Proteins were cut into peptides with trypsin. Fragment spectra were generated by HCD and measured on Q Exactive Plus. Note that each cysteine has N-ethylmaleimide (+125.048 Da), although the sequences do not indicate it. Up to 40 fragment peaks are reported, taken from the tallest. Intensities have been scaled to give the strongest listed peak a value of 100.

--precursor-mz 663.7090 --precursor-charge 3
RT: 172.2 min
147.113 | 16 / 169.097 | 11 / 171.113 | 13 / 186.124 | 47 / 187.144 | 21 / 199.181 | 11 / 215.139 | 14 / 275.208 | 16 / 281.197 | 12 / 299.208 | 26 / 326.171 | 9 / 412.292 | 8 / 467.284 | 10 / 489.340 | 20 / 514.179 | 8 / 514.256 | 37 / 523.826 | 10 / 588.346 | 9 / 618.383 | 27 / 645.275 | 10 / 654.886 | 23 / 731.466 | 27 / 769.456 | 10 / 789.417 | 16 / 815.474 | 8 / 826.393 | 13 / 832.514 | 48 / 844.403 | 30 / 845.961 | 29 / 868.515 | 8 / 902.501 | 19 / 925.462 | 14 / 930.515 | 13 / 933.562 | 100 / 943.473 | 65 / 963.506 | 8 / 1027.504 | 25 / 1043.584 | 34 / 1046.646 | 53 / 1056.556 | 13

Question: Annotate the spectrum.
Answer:
147.113 y1
275.208 y2
489.340 y4
618.383 y5
731.466 y6
832.514 y7
933.562 y8
467.284 y8(2+)
1046.646 y9
523.826 y9(2+)
789.417 y14(2+)
845.961 y15(2+)
902.501 y16(2+)
186.124 b2
299.208 b3
412.292 b4
844.403 b8
943.473 b9
1056.556 b10
169.097 b2-NH3
281.197 b3-H2O
826.393 b8-H2O
925.462 b9-H2O
187.144 int IT-CO
215.139 int IT

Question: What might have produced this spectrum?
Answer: GKILDDDSVITTLETLKK, confident, 99%

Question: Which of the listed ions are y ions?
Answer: y1, y2, y4, y5, y6, y7, y8, y9, y14, y15 and y16.